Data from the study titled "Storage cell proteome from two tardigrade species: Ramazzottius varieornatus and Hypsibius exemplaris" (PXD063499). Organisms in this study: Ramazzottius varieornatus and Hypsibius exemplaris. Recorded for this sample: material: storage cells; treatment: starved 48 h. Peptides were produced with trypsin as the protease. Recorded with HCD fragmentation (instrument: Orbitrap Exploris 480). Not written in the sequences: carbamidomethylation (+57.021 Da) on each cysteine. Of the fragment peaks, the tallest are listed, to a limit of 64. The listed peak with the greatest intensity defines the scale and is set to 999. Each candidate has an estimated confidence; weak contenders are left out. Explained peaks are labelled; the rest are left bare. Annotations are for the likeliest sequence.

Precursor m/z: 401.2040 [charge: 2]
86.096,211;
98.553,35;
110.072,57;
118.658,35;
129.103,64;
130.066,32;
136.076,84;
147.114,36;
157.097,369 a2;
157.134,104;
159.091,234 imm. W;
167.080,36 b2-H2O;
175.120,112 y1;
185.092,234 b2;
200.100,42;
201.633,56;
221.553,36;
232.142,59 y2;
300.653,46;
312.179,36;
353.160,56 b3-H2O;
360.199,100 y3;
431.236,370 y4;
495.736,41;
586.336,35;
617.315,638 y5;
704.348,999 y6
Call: PSWAQGR - 0.99
PTMs: none
Theoretical neutral mass: 800.3929 Da
Bonds covered: 6 of 6
Observed mass: 800.393 Da